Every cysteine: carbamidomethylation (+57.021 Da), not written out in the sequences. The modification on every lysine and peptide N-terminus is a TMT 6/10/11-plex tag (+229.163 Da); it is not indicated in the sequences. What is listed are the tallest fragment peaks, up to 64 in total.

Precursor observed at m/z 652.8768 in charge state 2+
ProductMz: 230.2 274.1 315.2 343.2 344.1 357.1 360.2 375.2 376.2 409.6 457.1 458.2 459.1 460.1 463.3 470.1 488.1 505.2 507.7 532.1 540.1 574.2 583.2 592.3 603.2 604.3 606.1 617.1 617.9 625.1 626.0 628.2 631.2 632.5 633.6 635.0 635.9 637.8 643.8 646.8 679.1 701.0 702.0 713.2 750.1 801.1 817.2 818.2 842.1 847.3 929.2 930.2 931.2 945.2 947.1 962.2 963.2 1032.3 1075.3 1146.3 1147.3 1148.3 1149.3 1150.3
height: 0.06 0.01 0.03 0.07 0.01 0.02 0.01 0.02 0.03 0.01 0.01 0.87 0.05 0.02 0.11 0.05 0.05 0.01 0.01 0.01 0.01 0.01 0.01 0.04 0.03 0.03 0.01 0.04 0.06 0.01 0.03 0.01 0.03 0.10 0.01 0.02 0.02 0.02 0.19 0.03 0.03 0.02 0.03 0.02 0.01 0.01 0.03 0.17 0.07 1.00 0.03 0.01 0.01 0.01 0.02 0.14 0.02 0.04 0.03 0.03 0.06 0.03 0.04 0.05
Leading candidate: IDPASESK
Posterior probability: 0.99
Modifications: only the fixed ones
Chemical formula: C51[13C]8H99N11[15N]2O19
Calculated mass: 1303.7389 Da
Error: +0.1 ppm
Share of listed intensity explained: 64%
Bonds covered: 6 of 7
Neutral mass: 1303.739 Da
Residues whose order the peaks leave open: P3-A4
Fragment ions: 315.2 is a1, 343.2 is b1, 376.2 is y1, 458.2 is b2, 459.1 is b2 isotope, 463.3 is y2, 592.3 is y3, 643.8 is precursor-H2O++, 679.1 is y4, 847.3 is y6, 929.2 is b7, 930.2 is b7 isotope, 962.2 is y7, 963.2 is y7 isotope

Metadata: Sampled organism(s): Mus musculus. The proteins were cleaved with trypsin. Method used for fragmentation: CID. The fragment scans are low resolution (about ±0.5 m/z).